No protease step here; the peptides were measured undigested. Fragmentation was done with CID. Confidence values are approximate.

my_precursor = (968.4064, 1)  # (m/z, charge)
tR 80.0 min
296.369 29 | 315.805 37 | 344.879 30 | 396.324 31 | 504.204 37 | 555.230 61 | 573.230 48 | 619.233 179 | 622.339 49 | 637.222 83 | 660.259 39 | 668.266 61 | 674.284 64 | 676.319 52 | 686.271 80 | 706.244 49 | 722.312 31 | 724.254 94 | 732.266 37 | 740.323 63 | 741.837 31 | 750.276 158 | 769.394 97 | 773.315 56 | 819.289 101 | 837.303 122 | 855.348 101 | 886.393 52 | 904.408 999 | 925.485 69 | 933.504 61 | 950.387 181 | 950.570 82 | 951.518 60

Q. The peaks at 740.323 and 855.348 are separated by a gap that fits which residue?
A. It works out to 115.025, which fits aspartate (D) (residue mass 115.027).

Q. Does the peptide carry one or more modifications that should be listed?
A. Yes. To report: acetylation on the N-terminus and oxidation on M4.

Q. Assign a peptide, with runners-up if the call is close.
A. [+42.0106]-ADKM[+15.9949]DMSL - 99%

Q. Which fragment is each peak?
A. 740.323 [y6], 855.348 [y7], 504.204 [b4], 619.233 [b5], 750.276 [b6], 837.303 [b7], 722.312 [y6-H2O], 686.271 [b6-CH4SO], 732.266 [b6-H2O], 819.289 [b7-H2O], 950.387 [precursor-H2O]

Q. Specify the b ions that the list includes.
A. b4, b5, b6 and b7.